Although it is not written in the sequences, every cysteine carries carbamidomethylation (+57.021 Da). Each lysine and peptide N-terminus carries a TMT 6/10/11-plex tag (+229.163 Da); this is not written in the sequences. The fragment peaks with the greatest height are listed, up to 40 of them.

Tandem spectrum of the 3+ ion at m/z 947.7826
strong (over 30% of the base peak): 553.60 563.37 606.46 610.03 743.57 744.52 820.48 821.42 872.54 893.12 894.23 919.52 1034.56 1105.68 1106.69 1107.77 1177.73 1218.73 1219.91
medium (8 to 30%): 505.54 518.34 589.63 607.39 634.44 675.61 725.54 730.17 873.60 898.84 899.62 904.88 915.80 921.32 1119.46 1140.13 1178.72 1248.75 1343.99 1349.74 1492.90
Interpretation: MSDAGEVDALMDEAAYAEHTKE
Match probability: 0.99
Modified residues: only the fixed ones
Monoisotopic mass: 2840.3250 Da
Intensity explained: 75%
Bonds covered: 16 of 21
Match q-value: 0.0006
Species: Pelagomonas calceolata
Residues whose order the peaks leave open: M1-D3, G5-E6, D12-E13, Y16-A17
Assigned peaks: 505.54 = y2+, 606.46 = y3+, 743.57 = y4+, 872.54 = y5+, 1106.69 = y7+, 1177.73 = y8+, 589.63 = y8++, 1248.75 = y9+, 1492.90 = y11+, 904.88 = y14++, 1140.13 = y19++, 563.37 = b3+, 634.44 = b4+, 820.48 = b6+, 919.52 = b7+, 1034.56 = b8+, 1105.68 = b9+, 1218.73 = b10+, 610.03 = b10++, 1349.74 = b11+, 675.61 = b11++, 898.84 = b21+++, 725.54 = y4-H2O+, 607.39 = y3+ isotope, 744.52 = y4+ isotope, 821.42 = b6+ isotope, 873.60 = y5+ isotope, 1107.77 = y7+ isotope, 1178.72 = y8+ isotope, 1219.91 = b10+ isotope

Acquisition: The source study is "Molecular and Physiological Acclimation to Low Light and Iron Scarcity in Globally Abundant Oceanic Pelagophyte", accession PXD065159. The sample was prepared from Pelagomonas calceolata. enzyme=trypsin. Instrument used: LTQ Orbitrap Velos. Fragmentation used: CID. Fragments were measured at unit resolution, so match them within 0.5 m/z.